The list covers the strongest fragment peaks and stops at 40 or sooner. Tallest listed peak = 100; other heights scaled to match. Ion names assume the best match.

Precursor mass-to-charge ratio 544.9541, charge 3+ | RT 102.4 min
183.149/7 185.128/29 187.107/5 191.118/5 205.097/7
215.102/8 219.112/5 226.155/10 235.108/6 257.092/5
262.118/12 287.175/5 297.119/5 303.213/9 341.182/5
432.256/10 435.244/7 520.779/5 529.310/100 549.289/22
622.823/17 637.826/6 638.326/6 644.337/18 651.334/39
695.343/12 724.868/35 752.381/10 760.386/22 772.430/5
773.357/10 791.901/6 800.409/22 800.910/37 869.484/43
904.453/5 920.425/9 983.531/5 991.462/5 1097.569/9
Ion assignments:
| m/z | ion |
|---|---|
| 432.256 | y4 |
| 529.310 | y5 |
| 644.337 | y6 |
| 772.430 | y7 |
| 869.484 | y8 |
| 435.244 | y8^2+ |
| 983.531 | y9 |
| 520.779 | y10^2+ |
| 1097.569 | y11 |
| 549.289 | y11^2+ |
| 622.823 | y12^2+ |
| 651.334 | y13^2+ |
| 724.868 | y14^2+ |
| 760.386 | y15^2+ |
| 185.128 | b2 |
| 191.118 | internal AF-28 |
| 205.097 | internal FG |
| 219.112 | internal AF |
| 226.155 | internal PK |
| 262.118 | internal GFG |
| 341.182 | internal PKD |
Call: IAFGFGGNPKDPSAVR - 99%
Modified residues: none; Formula: C74H113N21O21; Error: -0.9 ppm; Cleavages seen: 12 of 15; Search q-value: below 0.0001; Stretches of unproven order: S13-R16

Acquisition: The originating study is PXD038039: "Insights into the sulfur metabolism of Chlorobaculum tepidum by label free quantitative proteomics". In terms of species, the sample is from Chlorobaculum tepidum TLS. Sample details: material: whole cell lysate; time: 20 hours post incubation. Proteins were subjected to digestion with trypsin. Fragmentation type: HCD.